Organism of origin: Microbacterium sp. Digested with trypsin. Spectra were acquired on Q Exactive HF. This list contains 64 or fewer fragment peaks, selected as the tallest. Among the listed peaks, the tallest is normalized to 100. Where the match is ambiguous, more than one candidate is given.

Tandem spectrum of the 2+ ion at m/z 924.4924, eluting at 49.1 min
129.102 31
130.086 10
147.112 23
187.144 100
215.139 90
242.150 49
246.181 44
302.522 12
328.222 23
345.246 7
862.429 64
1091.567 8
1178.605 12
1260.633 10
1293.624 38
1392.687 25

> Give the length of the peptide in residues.
16 residues in total.

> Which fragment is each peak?
mz,ion
147.112,y1
246.181,y2
862.429,y7
1091.567,y9
1178.605,y10
1293.624,y11
1392.687,y12
215.139,b2
328.222,b3
129.102,y1-H2O
130.086,y1-NH3
187.144,a2
242.150,int LQ

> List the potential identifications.
* TILQVDSTKPQFEDVK [0.99]

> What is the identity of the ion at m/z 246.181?
Identity of m/z 246.181: y2 - the last 2 residues (VK), charge 1+.

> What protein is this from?
ABC transporter family substrate-binding protein (NMQ05_07820, A0ACD4BA27, Microbacterium maritypicum), residues 309 to 324 (not unique: other genes encoding it, 2).

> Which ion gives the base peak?
Ion a2 is the peak at m/z 187.144: the first 2 residues (TI), charge 1+, minus CO.